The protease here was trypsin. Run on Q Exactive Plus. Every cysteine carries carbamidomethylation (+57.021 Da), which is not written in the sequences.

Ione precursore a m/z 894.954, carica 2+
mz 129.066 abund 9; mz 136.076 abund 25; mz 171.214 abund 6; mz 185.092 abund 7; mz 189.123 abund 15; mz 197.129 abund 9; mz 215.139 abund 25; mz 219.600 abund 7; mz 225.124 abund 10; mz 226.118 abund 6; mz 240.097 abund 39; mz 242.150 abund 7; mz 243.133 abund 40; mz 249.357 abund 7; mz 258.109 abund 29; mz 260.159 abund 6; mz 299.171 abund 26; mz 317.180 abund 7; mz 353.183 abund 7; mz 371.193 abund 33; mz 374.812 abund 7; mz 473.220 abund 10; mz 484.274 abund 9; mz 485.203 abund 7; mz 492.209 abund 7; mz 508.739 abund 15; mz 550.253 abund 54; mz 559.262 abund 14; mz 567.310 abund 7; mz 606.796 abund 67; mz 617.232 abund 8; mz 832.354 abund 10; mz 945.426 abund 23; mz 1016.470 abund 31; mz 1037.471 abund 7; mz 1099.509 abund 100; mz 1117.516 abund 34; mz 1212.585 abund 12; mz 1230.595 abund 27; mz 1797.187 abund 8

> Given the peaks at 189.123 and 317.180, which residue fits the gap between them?
Observed difference: 128.057. Matching residue: glutamine (Q). Residue mass: 128.059.

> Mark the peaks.
136.076: imm. Y
185.092: b2
189.123: y2
299.171: y3-H2O
317.180: y3
353.183: LEQ-H2O internal
371.193: LEQ internal
484.274: LLEQ internal
492.209: b5
832.354: b8
945.426: b9
1016.470: b10
1099.509: b11-H2O
1117.516: b11
1212.585: b12-H2O
1230.595: b12

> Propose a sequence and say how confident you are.
1. SPYSGPQDLATLLEQIG: very strong

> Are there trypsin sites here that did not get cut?
None present.

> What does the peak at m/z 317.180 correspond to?
The ion y3 accounts for m/z 317.180: the last 3 residues (QIG), charge 1+.

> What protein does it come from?
Ankyrin repeat and SAM domain-containing protein 3 (Anks3, Q9CZK6), residues 421 to 437.

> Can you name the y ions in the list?
y2 and y3.